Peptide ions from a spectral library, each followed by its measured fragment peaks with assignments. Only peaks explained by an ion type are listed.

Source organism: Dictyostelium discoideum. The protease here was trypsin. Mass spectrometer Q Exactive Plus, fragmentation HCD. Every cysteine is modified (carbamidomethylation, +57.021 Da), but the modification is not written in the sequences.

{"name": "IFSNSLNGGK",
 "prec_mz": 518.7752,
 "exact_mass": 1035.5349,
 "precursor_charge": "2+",
 "peak_list": [[129.103,14,"y1-H2O"],[130.086,4,"y1-NH3"],[147.113,5,"y1"],[173.128,1,"int(SL-CO)"],[184.072,1,"int(SN-H2O)"],[201.123,1,"int(SL)"],[202.083,7,"int(SN)"],[204.134,4,"y2"],[207.113,3,"int(FS-CO)"],[233.165,64,"a2"],[235.108,3,"int(FS)"],[261.159,46,"b2"],[271.104,6,"int(SNS-H2O)"],[289.115,6,"int(SNS)"],[348.192,5,"b3"],[358.173,7,"y4-NH3"],[375.200,17,"y4"],[453.232,1,"y9-H2O(2+)"],[462.233,6,"b4"],[488.284,6,"y5"],[509.770,20,"parent-H2O(2+)"],[558.288,1,"y6-NH3"],[575.314,10,"y6"],[672.339,2,"y7-NH3"],[689.358,12,"y7"],[758.383,4,"b7-H2O"],[759.367,9,"b7-NH3"],[776.390,100,"b7"],[905.450,1,"y9-H2O"],[906.440,3,"y9-NH3"],[923.460,23,"y9"]]}
ID confidence: high, 99%

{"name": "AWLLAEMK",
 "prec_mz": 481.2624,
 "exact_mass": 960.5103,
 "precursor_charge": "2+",
 "peak_list": [[129.103,15,"y1-H2O"],[130.085,7,"y1-NH3"],[147.113,15,"y1"],[157.132,3,"int(LA-CO)"],[159.092,14,"W immonium"],[173.091,2,"int(AE-CO)"],[185.127,8,"int(LA)"],[199.179,9,"int(LL-CO)"],[201.085,7,"int(AE)"],[227.175,11,"int(LL)"],[230.129,47,"a2"],[233.093,6,"int(EM-CO)"],[258.124,88,"b2"],[261.088,2,"int(EM)"],[278.153,26,"y2"],[298.210,6,"int(LLA)"],[314.170,6,"int(LAE)"],[371.208,18,"b3"],[389.185,12,"y3-H2O"],[407.192,6,"y3"],[427.253,4,"int(LLAE)"],[445.740,2,"y7(2+)"],[478.234,24,"y4"],[591.317,42,"y5"],[704.401,100,"y6"]]}
ID confidence: high, 99%